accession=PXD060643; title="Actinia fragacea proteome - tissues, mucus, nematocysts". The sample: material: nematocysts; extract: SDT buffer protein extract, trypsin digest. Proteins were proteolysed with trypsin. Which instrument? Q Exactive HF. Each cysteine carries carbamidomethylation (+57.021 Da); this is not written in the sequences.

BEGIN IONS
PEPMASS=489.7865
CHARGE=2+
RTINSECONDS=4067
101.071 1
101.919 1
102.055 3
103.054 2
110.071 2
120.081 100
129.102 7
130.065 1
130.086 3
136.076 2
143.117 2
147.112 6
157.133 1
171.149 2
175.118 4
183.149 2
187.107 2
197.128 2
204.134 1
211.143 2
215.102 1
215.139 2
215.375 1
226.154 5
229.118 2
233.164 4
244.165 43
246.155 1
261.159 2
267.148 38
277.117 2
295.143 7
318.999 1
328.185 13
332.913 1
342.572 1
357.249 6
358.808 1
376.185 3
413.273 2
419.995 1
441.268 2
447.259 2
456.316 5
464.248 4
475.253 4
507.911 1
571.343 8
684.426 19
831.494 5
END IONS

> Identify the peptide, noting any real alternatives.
{"FFIDVLPK": 0.99}

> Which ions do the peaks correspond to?
120.081 imm F | 129.102 y1-H2O | 130.086 y1-NH3 | 147.112 y1 | 183.149 internal-LP-CO | 187.107 internal-DV-CO | 211.143 internal-LP | 215.102 internal-DV | 226.154 y2-H2O | 229.118 internal-ID | 233.164 internal-FI-CO | 244.165 y2 | 261.159 internal-FI | 267.148 a2 | 295.143 b2 | 328.185 internal-IDV | 357.249 y3 | 376.185 internal-FID | 441.268 internal-IDVL | 456.316 y4 | 475.253 internal-FIDV | 571.343 y5 | 684.426 y6 | 831.494 y7

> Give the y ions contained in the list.
y1, y2, y3, y4, y5, y6 and y7.

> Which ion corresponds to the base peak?
At m/z 120.081 the ion is imm F, which denotes the immonium ion of phenylalanine.

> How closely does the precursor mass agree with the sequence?
Calc. m/z 489.7866, error -0.2 ppm.